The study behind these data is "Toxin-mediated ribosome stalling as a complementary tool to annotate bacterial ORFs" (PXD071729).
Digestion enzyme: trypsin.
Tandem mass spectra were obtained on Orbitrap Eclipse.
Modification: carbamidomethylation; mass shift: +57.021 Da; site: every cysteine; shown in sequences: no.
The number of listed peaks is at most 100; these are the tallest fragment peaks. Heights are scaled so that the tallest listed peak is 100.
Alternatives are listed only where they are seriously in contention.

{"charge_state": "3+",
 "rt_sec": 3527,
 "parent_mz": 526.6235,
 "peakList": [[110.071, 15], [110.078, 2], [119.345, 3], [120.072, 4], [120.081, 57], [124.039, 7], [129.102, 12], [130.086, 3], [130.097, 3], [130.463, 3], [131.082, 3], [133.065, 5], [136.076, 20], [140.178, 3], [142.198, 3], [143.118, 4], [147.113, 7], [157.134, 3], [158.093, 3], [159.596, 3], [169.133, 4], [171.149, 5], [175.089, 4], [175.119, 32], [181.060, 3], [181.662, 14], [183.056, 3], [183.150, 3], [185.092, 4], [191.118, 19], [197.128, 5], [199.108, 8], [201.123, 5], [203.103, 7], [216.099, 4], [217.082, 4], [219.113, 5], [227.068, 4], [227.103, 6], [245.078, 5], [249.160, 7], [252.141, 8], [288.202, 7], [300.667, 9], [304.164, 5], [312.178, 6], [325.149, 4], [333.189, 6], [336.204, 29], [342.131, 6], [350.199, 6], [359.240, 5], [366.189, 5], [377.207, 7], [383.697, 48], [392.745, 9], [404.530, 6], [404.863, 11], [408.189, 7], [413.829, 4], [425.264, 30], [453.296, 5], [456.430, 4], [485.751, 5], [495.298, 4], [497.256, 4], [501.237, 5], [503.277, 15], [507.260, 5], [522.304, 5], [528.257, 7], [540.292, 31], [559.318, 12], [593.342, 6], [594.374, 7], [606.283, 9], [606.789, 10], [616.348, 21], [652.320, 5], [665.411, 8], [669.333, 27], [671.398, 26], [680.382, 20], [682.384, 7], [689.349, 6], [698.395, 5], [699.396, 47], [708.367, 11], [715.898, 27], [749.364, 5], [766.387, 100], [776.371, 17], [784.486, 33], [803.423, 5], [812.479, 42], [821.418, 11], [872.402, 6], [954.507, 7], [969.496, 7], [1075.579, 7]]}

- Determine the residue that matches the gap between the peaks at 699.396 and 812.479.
  The separation is 113.083, consistent with leucine or isoleucine (L/I) at residue mass 113.084.

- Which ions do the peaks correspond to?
  110.071 is imm(H); 120.081 is imm(F); 158.093 is y1-NH3; 169.133 is int PV-CO; 175.119 is y1; 191.118 is a2; 197.128 is int PV; 199.108 is int PE-CO; 217.082 is int ED-CO; 219.113 is b2; 227.068 is int ED-H2O; 227.103 is int PE; 245.078 is int ED; 252.141 is b4++; 300.667 is b5++; 312.178 is y2; 342.131 is int PED; 350.199 is b6++; 383.697 is y6++; 425.264 is y3; 503.277 is b4; 540.292 is y4; 616.348 is y10++; 669.333 is y5; 671.398 is a6; 680.382 is y11++; 699.396 is b6; 715.898 is y12++; 749.364 is y6-NH3; 766.387 is y6; 784.486 is a7; 812.479 is b7

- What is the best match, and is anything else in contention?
  FAQRPVLPEDIHR
Confidence: confident, 99%